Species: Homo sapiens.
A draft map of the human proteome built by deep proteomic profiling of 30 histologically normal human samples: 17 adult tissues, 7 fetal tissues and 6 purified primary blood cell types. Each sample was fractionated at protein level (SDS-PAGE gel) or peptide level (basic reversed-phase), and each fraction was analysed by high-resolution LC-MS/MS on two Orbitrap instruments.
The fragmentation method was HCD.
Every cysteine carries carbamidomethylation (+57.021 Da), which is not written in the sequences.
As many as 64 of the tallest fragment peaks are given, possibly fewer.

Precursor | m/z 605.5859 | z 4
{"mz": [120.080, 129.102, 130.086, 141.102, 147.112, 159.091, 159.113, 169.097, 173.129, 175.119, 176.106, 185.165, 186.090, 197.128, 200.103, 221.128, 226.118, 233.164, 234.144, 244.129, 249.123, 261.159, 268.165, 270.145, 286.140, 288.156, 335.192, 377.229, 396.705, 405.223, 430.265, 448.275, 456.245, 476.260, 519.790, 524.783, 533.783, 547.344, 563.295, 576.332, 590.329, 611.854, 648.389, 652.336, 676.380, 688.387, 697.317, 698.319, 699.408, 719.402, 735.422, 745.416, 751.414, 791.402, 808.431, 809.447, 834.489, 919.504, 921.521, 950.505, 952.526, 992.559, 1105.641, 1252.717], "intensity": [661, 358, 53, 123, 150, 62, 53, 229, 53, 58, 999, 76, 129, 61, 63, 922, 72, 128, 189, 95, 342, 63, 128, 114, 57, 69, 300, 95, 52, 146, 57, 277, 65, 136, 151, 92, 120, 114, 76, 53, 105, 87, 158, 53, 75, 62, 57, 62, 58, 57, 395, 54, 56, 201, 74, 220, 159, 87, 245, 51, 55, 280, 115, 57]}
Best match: FTPAVHASLDKFLASVSTVLTSK, 99%
Modifications: none
Elemental formula: C111H179N27O33
Calculated monoisotopic mass: 2418.3159 Da
Share of listed intensity explained: 63%
From protein: Hemoglobin subunit alpha (HBA1, P69905)
Protein positions: 118-140
Taxon: Homo sapiens
Order taken from the database: F1-T2, P3-V5, H6-K11
Peak labels: imm F (120.080), y(1)-H2O (129.102), y(1)-NH3 (130.086), int. PA-CO (141.102), y(1) (147.112), int. PA (169.097), a(2) (221.128), int. FL-CO (233.164), y(2) (234.144), int. DK (244.129), b(2) (249.123), int. FL (261.159), int. PAV (268.165), int. TPA (270.145), int. VST (288.156), y(3) (335.192), int. PAVH (405.223), y(4)-H2O (430.265), y(4) (448.275), int. PAVHA (476.260), y(5) (547.344), int. PAVHAS (563.295), y(6) (648.389), y(7) (735.422), y(8) (834.489), y(9) (921.521), y(18)^2 (952.526), y(10) (992.559), y(11) (1105.641), y(12) (1252.717)